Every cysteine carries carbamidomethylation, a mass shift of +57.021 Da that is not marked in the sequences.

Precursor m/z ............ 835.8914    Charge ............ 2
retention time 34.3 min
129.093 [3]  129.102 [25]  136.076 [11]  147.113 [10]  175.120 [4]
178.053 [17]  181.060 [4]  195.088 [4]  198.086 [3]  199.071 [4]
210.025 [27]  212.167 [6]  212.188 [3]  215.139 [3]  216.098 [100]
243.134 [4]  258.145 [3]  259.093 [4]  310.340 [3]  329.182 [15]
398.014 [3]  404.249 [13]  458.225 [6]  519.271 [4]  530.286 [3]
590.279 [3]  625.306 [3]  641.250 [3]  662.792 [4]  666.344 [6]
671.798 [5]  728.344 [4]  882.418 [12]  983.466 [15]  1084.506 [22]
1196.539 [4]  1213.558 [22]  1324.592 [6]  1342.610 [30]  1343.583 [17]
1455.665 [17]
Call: SQIEETTSEFDKEK - 0.99
Formula: C70H111N17O30
Theoretical neutral mass: 1669.7683 Da
Precursor error: -0.0 ppm
Share of listed intensity explained: 75%
Cleavages seen: 10 of 13
Peak labels: y(1)-H2O at 129.102 | y(1) at 147.113 | b(2)-H2O at 198.086 | b(2)-NH3 at 199.071 | internal IE-CO at 215.139 | b(2) at 216.098 | internal IE at 243.134 | y(2)-H2O at 258.145 | internal EE at 259.093 | b(3) at 329.182 | y(3) at 404.249 | b(4) at 458.225 | y(4) at 519.271 | y(11)-H2O++ at 662.792 | y(5) at 666.344 | y(11)++ at 671.798 | y(12)++ at 728.344 | y(7) at 882.418 | y(8) at 983.466 | y(9) at 1084.506 | y(10)-NH3 at 1196.539 | y(10) at 1213.558 | y(11)-H2O at 1324.592 | y(11) at 1342.610 | y(12) at 1455.665

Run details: Protease used: trypsin. Instrument | Q Exactive HF.